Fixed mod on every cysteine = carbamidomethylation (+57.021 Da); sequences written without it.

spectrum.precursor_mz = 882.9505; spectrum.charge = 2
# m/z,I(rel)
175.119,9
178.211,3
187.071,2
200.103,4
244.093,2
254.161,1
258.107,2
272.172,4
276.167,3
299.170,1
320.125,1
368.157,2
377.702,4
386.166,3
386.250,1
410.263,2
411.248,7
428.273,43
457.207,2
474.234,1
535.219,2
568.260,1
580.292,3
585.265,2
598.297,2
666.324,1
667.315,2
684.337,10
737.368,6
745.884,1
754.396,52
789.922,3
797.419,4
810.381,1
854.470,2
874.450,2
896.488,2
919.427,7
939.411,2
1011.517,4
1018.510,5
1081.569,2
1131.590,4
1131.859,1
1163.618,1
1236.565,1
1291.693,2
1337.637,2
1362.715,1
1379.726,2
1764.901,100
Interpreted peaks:
| m/z | ion |
|---|---|
| 175.119 | y1 |
| 187.071 | b2 |
| 200.103 | AQ internal |
| 254.161 | PR internal |
| 258.107 | b3 |
| 299.170 | AGAV internal |
| 368.157 | b4-H2O |
| 386.166 | b4 |
| 410.263 | y3-H2O |
| 411.248 | y3-NH3 |
| 428.273 | y3 |
| 457.207 | b5 |
| 585.265 | b7 |
| 666.324 | b8-H2O |
| 667.315 | b8-NH3 |
| 684.337 | b8 |
| 737.368 | y6-NH3 |
| 745.884 | y14-NH3++ |
| 754.396 | y6 |
| 789.922 | y15++ |
| 797.419 | b9 |
| 874.450 | precursor-NH3++ |
| 896.488 | b10 |
| 1011.517 | b11 |
| 1081.569 | y9 |
| 1163.618 | y10-NH3 |
| 1291.693 | y12-NH3 |
| 1337.637 | b14 |
| 1362.715 | y13-NH3 |
| 1379.726 | y13 |
| 1764.901 | precursor |
Peptide matches:
- GEAQAGAVIVDPNDPRR (confident, 99%)
Modified residues: none | Calculated mass: 1763.8915 Da | Explained intensity: 85% | Cleavages seen: 11 of 16 | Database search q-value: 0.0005 | Observed mass: 1763.886 Da | Stretches of unproven order: G1-E2, G6-A7, P12-D14, P15-R16

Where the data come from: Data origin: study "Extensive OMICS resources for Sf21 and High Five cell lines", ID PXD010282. Species listed for the study: Spodoptera frugiperda and Trichoplusia ni. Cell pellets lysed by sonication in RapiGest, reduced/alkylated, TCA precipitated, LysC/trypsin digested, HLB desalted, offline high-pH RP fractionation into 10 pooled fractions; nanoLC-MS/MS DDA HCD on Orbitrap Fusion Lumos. The sample: strain: High Five; material: cells; extract: tryptic peptides, high pH reversed-phase prefractionated; method: MaxQuant Andromeda peak list, HCD FTMS. Proteins were cut into peptides with trypsin. The peak lists were processed by MaxQuant, which moves fragments of known charge to their 1+ m/z.